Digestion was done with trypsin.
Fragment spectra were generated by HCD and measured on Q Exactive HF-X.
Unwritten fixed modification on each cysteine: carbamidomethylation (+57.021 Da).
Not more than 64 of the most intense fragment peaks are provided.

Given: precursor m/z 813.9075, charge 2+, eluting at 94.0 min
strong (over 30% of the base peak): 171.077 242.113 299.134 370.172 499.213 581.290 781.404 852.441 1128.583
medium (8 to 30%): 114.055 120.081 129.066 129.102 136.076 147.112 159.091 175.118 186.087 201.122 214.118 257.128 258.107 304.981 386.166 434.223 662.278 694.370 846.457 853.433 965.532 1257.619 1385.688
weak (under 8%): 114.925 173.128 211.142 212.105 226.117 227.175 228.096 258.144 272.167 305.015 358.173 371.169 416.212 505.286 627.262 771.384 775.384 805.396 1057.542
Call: (+42.01)-AGAGAEYLASIFGTEK [secure, 99%]
PTMs: acetylation on the N-terminus
Elemental formula: C73H111N17O25
Calculated mass: 1625.7937 Da
Error: +4.1 ppm
Bond coverage: 13 of 15
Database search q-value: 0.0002
Order not fixed by the main ion series: G13-E15
Fragment annotation: b1 114.055, imm. F 120.081, int. GA 129.066, y1-H2O 129.102, imm. Y 136.076, y1 147.112, b2 171.077, int. SI-CO 173.128, int. GAG 186.087, int. SI 201.122, a3 214.118, b3 242.113, int. GAE 258.107, y2-H2O 258.144, b4 299.134, b5 370.172, y4-H2O 416.212, y4 434.223, b6 499.213, y5 581.290, b7 662.278, y6 694.370, y7 781.404, precursor-NH3++ 805.396, y8 852.441, y9 965.532, y10 1128.583, y11 1257.619, y13 1385.688